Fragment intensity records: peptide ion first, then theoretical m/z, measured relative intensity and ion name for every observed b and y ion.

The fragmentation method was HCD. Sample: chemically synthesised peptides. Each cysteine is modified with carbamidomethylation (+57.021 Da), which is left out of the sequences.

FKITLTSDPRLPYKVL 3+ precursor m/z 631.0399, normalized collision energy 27
985.619:4.0 y8
906.493:22.0 b8
830.975:3.0 b14(2+)
808.475:12.0 y14(2+)
766.927:2.0 b13(2+)
751.932:9.0 y13(2+)
704.434:1.0 b6
701.409:3.0 y12(2+)
644.867:3.0 y11(2+)
636.869:1.0 b11(2+)
603.386:4.0 b5
493.313:100.0 y8(2+)
490.302:3.0 b4
389.255:10.0 b3
359.265:2.0 y3
276.171:20.0 b2
231.170:10.0 y2
132.102:1.0 y1

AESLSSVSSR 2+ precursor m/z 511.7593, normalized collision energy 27
951.474:1.0 y9
822.432:95.0 y8
735.400:23.0 y7
622.315:100.0 y6
535.283:32.0 y5
488.235:3.0 b5
476.241:1.0 y9(2+)
448.251:11.0 y4
411.719:3.0 y8(2+)
401.203:3.0 b4
368.203:1.0 y7(2+)
349.183:15.0 y3
288.119:27.0 b3
262.151:3.0 y2
201.087:52.0 b2
175.119:2.0 y1

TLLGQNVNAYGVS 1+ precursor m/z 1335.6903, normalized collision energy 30
1230.648:9.0 b12
1131.579:13.0 b11
1074.558:14.0 b10
911.495:79.0 b9
840.457:25.0 b8
726.414:100.0 b7
627.346:62.0 b6
513.303:32.0 b5
425.203:14.0 y4
385.245:12.0 b4
328.223:29.0 b3
215.139:44.0 b2

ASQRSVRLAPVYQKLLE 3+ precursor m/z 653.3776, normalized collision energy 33
989.567:1.0 y8
906.036:2.0 b16(2+)
849.494:28.0 b15(2+)
836.499:2.0 y14(2+)
793.445:65.0 y6
792.952:91.0 b14(2+)
728.905:100.0 b13(2+)
664.875:62.0 b12(2+)
583.344:47.0 b11(2+)
533.809:1.0 b10(2+)
530.268:1.0 b5
502.324:4.0 y4
495.287:1.0 y8(2+)
485.283:9.0 b9(2+)
449.764:1.0 b8(2+)
443.236:2.0 b4
393.222:6.0 b7(2+)
374.229:3.0 y3
261.145:30.0 y2
222.122:1.0 b4(2+)
159.076:1.0 b2
148.060:13.0 y1

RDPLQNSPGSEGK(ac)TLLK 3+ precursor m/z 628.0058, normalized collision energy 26
1272.679:5.0 y12
1158.636:4.0 y11
1071.604:74.0 y10
974.552:21.0 y9
965.480:4.0 b9
917.530:8.0 y8
830.498:14.0 y7
811.406:54.0 b7
805.941:1.0 y15(2+)
724.374:30.0 b6
701.456:23.0 y6
644.434:1.0 y5
610.331:36.0 b5
579.822:11.0 y11(2+)
536.306:100.0 y10(2+)
482.272:20.0 b4
474.329:4.0 y4
459.269:1.0 y8(2+)
406.206:36.0 b7(2+)
373.281:2.0 y3
369.188:4.0 b3
362.690:15.0 b6(2+)
305.669:11.0 b5(2+)
272.135:4.0 b2
260.197:3.0 y2
241.640:5.0 b4(2+)
147.113:8.0 y1

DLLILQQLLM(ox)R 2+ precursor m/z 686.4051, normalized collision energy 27
1143.692:10.0 y9
1030.608:37.0 y8
917.524:97.0 y7
804.440:51.0 y6
676.381:20.0 y5
568.370:13.0 b5
548.323:25.0 y4
459.266:12.0 y7(2+)
455.286:42.0 b4
435.238:43.0 y3
342.202:100.0 b3
322.154:25.0 y2
229.118:63.0 b2
175.119:30.0 y1

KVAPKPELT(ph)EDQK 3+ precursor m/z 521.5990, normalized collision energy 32
1039.434:70.3 y8
863.535:11.1 b8
813.339:3.7 y6
750.451:7.4 b7
717.847:40.7 y12(2+)
668.313:85.2 y11(2+)
644.813:33.3 b11(2+)
632.795:37.0 y10(2+)
524.355:25.9 b5
520.221:37.0 y8(2+)
519.241:25.9 y4
432.271:7.4 b8(2+)
396.261:7.4 b4
390.198:22.2 y3
375.729:7.4 b7(2+)
299.208:29.6 b3
275.171:100.0 y2
228.171:22.2 b2
147.113:55.6 y1

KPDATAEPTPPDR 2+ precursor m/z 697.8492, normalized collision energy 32
1266.596:82.0 y12
1220.579:9.0 b12
1169.543:59.0 y11
1054.516:40.0 y10
983.479:37.0 y9
911.447:9.0 b9
882.432:42.0 y8
811.394:27.0 y7
713.346:27.0 b7
682.352:100.0 y6
633.802:19.0 y12(2+)
513.267:9.0 b5
484.251:25.0 y4
412.219:13.0 b4
387.199:8.0 y3
341.182:12.0 b3
226.155:28.0 b2
175.119:32.0 y1

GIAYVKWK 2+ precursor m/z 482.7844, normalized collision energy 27
818.456:3.0 b7
794.456:100.0 y6
723.419:38.0 y5
560.355:27.0 y4
504.282:2.0 b5
461.287:14.0 y3
454.274:5.0 y7(2+)
405.213:3.0 b4
397.732:49.0 y6(2+)
362.213:7.0 y5(2+)
333.192:13.0 y2
242.150:21.0 b3
171.113:48.0 b2
147.113:4.0 y1